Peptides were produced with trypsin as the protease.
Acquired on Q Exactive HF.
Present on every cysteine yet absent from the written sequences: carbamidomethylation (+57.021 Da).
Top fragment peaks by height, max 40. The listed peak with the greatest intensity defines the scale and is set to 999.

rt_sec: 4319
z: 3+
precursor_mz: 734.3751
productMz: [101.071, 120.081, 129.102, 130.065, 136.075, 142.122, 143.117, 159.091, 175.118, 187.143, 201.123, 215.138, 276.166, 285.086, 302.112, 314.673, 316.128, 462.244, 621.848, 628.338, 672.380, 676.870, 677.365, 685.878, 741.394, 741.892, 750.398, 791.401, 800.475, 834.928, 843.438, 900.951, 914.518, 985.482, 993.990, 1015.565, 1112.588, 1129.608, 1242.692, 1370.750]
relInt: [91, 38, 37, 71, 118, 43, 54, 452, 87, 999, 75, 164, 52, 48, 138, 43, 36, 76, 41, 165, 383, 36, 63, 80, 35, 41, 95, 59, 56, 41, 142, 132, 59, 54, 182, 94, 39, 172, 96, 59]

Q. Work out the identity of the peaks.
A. a2 at 187.143, immonium W at 159.091, y5 at 672.380, y15 2+ at 993.990, y9 at 1129.608, b2 at 215.138, y13 2+ at 843.438, int(WD) at 302.112, y14 2+ at 900.951, y10 at 1242.692, y12 2+ at 750.398, y8 at 1015.565, immonium Q at 101.071, y1 at 175.118, y11 2+ at 685.878, y3 at 462.244, y11-NH3 2+ at 677.365, y11 at 1370.750, y7 at 914.518, y6 at 800.475, y15-NH3 2+ at 985.482, y2 at 276.166, y10 2+ at 621.848, y13-NH3 2+ at 834.928, y12-NH3 2+ at 741.892, y9-NH3 at 1112.588, y11-H2O 2+ at 676.870, int(WE) at 316.128, y12-H2O 2+ at 741.394

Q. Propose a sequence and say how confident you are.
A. TIWDWEQLNTNKPIWTR
Probability correct: 99%

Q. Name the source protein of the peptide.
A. Endoplasmin-like (LOC116304863, A0A6P8IX34, Actinia tenebrosa), residues 366 to 382.

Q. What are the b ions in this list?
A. b2.